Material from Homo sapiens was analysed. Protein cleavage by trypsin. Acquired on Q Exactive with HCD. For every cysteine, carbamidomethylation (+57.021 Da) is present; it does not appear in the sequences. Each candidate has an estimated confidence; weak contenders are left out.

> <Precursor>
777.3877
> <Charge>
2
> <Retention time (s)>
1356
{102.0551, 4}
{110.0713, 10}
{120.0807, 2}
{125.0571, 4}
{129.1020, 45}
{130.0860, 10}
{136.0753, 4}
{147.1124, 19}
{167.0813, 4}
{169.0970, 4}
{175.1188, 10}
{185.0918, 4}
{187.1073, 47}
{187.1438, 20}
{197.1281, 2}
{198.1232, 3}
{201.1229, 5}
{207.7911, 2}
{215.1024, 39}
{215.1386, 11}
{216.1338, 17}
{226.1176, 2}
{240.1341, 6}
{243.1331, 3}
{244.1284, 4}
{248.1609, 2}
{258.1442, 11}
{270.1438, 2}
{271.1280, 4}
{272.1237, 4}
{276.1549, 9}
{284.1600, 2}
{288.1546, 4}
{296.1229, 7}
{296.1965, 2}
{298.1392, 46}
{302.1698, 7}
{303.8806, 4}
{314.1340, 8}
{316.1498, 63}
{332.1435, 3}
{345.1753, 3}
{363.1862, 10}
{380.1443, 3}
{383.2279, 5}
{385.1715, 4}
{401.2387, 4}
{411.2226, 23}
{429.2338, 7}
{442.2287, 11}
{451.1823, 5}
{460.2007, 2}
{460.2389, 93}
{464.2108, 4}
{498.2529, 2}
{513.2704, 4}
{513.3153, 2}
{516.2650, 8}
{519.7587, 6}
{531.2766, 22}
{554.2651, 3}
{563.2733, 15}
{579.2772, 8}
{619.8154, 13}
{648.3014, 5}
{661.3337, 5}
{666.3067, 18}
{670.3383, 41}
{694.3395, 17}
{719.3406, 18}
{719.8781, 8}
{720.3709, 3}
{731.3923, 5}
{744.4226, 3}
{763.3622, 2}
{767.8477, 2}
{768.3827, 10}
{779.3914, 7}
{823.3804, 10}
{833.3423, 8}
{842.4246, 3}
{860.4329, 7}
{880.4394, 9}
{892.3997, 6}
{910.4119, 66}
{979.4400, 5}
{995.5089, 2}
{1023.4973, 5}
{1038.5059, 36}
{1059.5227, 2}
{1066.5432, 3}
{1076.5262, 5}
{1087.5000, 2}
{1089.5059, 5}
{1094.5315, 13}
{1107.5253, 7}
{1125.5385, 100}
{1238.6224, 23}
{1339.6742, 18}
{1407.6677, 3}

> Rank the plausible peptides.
{"DVTISKSEYAPSEK": "99%"}

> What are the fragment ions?
102.06 [imm(E)], 129.10 [y1-H2O+], 130.09 [y1-NH3+], 136.08 [imm(Y)], 147.11 [y1+], 167.08 [int PS-H2O], 169.10 [int AP], 185.09 [int PS], 187.11 [a2+], 187.14 [int TI-CO], 197.13 [int TI-H2O], 198.12 [int SK-H2O], 201.12 [int VT], 215.10 [b2+], 215.14 [int TI], 216.13 [int SK], 258.14 [y2-H2O+], 276.15 [y2+], 284.16 [int TIS-H2O], 288.15 [a3+], 296.12 [int PSE-H2O], 298.14 [b3-H2O+], 302.17 [int TIS], 314.13 [int PSE], 316.15 [b3+], 345.18 [y3-H2O+], 363.19 [y3+], 380.14 [int SEY], 385.17 [int APSE], 401.24 [a4+], 411.22 [b4-H2O+], 429.23 [b4+], 442.23 [y4-H2O+], 451.18 [int SEYA], 460.24 [y4+], 498.25 [b5-H2O+], 513.27 [y5-H2O+], 516.27 [b5+], 519.76 [y9++], 531.28 [y5+], 554.27 [y10-H2O++], 563.27 [y10++], 619.82 [y11++], 661.33 [y12-H2O++], 670.34 [y12++], 694.34 [y6+], 719.88 [y13++], 731.39 [b7+], 768.38 [parent-H2O++], 823.38 [y7+], 842.42 [b8-H2O+], 860.43 [b8+], 892.40 [y8-H2O+], 910.41 [y8+], 995.51 [a9+], 1023.50 [b9+], 1038.51 [y9+], 1066.54 [a10+], 1076.53 [b10-H2O+], 1094.53 [b10+], 1107.53 [y10-H2O+], 1125.54 [y10+], 1238.62 [y11+], 1339.67 [y12+], 1407.67 [b13+]

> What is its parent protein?
Phytanoyl-CoA dioxygenase, peroxisomal (PHYH, O14832), residues 103 to 116.

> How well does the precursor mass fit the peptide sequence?
The theoretical value, m/z 777.3883, yields a relative error of -0.8 ppm.

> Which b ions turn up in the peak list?
b2, b3, b4, b5, b7, b8, b9, b10 and b13.